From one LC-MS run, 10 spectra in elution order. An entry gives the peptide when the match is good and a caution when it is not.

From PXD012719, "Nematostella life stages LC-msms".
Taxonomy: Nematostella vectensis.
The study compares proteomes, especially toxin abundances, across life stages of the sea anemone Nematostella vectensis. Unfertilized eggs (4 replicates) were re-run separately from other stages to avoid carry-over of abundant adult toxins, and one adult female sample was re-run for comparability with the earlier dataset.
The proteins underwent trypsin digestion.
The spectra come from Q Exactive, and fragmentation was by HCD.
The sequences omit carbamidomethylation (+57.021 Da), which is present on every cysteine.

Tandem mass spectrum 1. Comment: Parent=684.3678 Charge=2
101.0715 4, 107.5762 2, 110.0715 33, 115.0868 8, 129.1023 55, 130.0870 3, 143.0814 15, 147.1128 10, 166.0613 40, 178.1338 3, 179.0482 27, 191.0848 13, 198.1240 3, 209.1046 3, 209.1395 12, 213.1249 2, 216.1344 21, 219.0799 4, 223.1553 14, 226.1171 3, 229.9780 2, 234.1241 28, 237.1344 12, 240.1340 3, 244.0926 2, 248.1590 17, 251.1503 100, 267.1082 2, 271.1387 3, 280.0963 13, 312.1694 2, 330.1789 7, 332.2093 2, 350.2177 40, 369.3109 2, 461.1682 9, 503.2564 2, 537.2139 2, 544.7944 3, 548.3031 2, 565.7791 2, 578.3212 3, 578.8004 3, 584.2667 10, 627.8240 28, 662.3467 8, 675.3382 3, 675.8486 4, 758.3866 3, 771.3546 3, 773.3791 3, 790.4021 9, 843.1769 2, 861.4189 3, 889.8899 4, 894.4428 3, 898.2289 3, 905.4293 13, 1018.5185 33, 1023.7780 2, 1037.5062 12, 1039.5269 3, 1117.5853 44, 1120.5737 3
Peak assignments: -
First choice: no reliable match

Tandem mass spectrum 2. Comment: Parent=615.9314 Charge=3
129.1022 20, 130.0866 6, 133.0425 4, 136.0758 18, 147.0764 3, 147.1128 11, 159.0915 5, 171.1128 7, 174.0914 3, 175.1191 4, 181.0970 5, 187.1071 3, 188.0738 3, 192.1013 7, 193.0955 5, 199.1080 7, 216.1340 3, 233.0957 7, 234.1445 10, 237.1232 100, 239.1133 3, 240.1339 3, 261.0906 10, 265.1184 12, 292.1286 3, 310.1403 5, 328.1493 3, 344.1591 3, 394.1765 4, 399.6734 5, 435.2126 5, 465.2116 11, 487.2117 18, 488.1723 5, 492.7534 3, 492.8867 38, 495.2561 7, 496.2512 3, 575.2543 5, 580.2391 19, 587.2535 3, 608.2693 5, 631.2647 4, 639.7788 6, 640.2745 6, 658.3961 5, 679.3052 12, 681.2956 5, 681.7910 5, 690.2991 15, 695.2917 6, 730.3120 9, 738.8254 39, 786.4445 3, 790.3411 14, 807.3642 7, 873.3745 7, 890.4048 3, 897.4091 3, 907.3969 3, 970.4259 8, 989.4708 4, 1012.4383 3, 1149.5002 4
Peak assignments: -
First choice: unknown

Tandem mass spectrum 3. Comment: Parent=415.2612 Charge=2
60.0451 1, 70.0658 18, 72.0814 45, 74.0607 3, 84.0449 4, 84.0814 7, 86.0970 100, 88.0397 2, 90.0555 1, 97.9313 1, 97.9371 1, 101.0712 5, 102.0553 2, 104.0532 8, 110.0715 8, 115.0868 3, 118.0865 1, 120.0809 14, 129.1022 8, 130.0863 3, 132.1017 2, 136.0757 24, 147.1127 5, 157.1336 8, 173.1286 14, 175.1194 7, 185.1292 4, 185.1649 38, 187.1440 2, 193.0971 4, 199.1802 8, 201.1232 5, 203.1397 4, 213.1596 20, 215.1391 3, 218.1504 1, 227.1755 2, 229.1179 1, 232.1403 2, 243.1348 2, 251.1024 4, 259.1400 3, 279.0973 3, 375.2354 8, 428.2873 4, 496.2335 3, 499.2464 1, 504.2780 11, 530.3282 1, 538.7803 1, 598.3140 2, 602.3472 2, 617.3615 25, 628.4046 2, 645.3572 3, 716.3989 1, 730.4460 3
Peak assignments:
* 86.10 = Imm-L/I
* 72.08 = Imm-V
* 185.16 = a2
* 617.36 = y5
* 213.16 = b2
* 504.28 = y4
* 199.18 = internal LL-CO
* 175.12 = y1
* 201.12 = internal ID-CO
* 74.06 = Imm-T
* 259.14 = y2-NH3
* 730.45 = y6
* 88.04 = Imm-D
* 227.18 = internal LL
* 229.12 = internal ID
First choice: VLLIDTR
Assignment confidence: about even, 45%
Alternatives: another sequence or form (about even, 55%)

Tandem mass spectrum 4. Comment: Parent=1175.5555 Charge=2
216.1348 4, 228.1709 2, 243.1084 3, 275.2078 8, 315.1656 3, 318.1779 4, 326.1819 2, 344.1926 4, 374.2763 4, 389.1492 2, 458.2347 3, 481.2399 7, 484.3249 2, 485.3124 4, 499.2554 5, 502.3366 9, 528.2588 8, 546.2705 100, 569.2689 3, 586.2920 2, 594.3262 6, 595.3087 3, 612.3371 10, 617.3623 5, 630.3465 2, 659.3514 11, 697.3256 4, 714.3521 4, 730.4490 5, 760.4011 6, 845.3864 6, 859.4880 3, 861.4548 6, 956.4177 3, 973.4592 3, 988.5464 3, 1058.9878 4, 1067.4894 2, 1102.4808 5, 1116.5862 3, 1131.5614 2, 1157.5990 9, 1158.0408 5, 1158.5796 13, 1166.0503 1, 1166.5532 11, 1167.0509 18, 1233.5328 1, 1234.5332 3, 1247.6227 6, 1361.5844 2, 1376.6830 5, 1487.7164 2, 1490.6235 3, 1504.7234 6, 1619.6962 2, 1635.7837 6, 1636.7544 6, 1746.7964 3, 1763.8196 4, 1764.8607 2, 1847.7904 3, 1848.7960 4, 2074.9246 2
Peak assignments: -
First choice: not identified

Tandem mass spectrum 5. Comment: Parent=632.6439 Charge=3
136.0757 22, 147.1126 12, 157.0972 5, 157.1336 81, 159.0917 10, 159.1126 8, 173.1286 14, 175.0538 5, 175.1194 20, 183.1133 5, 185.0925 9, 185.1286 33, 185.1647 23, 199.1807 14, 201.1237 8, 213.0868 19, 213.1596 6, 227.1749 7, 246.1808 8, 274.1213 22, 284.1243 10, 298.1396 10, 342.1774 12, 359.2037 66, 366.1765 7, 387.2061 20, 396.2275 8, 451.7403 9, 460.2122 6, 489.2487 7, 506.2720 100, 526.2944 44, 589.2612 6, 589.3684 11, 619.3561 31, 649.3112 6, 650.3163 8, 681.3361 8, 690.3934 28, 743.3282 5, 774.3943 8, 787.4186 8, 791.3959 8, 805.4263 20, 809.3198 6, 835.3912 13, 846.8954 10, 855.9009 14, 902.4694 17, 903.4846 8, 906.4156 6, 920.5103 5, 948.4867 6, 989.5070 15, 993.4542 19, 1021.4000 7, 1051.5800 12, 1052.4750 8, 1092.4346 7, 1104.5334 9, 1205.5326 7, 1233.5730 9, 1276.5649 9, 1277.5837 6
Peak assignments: -
First choice: unassigned

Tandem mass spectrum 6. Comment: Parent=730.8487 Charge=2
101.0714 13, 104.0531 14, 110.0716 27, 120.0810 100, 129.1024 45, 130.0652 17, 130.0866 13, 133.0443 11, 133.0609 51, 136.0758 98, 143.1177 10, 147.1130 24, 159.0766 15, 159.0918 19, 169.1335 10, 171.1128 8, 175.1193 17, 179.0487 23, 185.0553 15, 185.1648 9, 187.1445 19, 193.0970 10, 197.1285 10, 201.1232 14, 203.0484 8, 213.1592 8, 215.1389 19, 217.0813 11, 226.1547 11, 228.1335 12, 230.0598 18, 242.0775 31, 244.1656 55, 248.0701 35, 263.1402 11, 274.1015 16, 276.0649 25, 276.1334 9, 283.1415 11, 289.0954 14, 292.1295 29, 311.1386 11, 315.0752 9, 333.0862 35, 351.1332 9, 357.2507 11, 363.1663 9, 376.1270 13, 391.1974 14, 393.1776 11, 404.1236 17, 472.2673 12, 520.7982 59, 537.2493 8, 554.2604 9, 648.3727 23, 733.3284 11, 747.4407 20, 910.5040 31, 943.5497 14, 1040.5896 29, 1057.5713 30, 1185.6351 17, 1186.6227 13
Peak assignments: -
First choice: unknown

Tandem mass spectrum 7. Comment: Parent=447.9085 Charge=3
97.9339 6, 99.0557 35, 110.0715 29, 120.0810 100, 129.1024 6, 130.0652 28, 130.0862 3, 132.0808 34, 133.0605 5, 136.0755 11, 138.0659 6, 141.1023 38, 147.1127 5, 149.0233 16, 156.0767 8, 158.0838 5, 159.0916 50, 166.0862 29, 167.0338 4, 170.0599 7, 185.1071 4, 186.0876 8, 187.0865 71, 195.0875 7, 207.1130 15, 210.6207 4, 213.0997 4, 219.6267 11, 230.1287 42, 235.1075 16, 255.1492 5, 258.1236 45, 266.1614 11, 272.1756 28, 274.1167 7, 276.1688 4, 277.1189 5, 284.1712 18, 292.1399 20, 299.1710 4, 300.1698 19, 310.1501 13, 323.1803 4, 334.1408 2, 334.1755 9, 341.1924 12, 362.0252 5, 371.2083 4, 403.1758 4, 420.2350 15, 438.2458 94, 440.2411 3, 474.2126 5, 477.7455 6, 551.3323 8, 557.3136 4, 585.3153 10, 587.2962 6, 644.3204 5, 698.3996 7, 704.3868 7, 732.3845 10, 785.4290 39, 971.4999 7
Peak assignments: -
First choice: unassigned

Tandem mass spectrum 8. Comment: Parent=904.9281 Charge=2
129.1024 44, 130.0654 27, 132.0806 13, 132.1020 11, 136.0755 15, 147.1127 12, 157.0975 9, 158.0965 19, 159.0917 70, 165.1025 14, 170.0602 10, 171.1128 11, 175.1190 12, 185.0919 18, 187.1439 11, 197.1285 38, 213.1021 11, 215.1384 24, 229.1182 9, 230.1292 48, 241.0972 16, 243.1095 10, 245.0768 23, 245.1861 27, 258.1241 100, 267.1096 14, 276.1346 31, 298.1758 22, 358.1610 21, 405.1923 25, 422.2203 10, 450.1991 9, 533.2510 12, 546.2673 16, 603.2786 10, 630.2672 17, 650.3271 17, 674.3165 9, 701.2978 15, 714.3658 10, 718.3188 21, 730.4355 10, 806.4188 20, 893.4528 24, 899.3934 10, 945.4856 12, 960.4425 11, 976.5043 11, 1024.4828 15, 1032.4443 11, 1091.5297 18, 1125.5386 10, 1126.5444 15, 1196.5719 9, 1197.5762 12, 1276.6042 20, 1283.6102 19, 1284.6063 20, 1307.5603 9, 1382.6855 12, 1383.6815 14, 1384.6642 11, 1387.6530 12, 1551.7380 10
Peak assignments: -
First choice: no reliable match

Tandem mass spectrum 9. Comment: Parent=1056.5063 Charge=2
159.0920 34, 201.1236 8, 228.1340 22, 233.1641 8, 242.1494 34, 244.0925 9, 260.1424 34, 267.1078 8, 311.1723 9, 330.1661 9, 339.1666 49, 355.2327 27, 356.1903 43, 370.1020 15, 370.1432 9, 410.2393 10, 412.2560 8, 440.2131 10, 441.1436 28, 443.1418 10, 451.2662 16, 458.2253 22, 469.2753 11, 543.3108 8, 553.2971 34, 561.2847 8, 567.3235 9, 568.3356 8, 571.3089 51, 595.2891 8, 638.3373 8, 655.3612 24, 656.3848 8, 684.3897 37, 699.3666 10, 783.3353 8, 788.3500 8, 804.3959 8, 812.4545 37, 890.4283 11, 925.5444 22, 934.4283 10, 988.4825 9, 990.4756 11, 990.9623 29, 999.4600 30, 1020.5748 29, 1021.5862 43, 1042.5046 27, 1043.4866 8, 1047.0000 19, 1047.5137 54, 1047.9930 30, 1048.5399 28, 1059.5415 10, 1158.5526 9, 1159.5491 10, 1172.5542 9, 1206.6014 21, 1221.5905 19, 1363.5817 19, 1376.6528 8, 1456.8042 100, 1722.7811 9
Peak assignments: -
First choice: not identified

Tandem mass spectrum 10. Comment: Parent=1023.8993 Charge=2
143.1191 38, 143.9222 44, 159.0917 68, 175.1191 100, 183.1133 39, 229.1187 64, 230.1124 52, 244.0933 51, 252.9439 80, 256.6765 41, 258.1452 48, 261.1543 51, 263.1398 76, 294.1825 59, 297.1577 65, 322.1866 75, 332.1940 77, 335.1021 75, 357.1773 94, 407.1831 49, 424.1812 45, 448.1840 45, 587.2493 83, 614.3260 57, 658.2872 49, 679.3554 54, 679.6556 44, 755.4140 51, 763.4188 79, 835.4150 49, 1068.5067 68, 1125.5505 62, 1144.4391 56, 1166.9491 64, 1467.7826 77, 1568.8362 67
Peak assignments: -
First choice: unknown